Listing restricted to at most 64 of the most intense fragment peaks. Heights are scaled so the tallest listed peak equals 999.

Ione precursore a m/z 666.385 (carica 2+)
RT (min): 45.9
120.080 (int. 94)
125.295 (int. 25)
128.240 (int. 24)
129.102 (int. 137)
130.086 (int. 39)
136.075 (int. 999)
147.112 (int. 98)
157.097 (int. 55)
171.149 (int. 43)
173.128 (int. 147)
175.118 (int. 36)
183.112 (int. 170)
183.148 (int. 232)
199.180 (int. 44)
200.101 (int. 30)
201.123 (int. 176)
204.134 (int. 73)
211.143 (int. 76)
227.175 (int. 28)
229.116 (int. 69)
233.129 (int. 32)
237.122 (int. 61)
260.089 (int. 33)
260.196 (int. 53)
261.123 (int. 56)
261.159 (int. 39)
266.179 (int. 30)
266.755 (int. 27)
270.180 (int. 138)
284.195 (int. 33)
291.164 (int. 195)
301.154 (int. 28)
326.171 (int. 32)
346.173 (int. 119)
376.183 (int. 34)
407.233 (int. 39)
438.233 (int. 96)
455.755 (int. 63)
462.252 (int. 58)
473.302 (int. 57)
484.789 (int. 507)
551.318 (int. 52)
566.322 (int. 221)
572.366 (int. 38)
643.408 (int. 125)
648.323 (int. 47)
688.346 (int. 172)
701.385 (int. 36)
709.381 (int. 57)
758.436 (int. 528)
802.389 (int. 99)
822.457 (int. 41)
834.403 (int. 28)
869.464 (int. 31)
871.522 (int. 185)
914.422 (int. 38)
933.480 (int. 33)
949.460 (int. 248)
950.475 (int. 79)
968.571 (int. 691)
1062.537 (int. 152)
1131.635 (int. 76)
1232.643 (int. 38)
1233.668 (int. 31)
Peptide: VTYPIN(deam)AVNVLK (prob. 99%)
Molecular formula: C62H102N14O18
Theoretical neutral mass: 1330.7497 Da
Matched intensity: 66%
Source protein: T-complex protein 1 subunit alpha (cct-1, P41988)
Residues whose order the peaks leave open: V1-T2, N9-V10
Assignments: 136.075 [Imm-Y], 968.571 [y9], 758.436 [y7], 484.789 [y9(2+)], 183.148 [int. PI-CO], 566.322 [y10(2+)], 871.522 [y8], 201.123 [b2], 183.112 [b2-H2O], 173.128 [a2], 129.102 [y1-H2O], 643.408 [y6], 346.173 [b3-H2O], 147.112 [y1], 211.143 [int. PI], 1131.635 [y10], 229.116 [int. IN(deam)], 473.302 [y4], 261.123 [int. YP], 260.196 [y2], 130.086 [y1-NH3], 572.366 [y5], 233.129 [int. YP-CO], 326.171 [int. PIN(deam)]

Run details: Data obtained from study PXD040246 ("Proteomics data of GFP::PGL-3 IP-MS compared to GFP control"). Species of origin: Caenorhabditis elegans. Sample details: material: embryos; treatment: heat stress (26 °C); extract: GFP-Trap immunoprecipitation. Protein digestion was performed with trypsin. Instrument and fragmentation method: Orbitrap Exploris 480, HCD.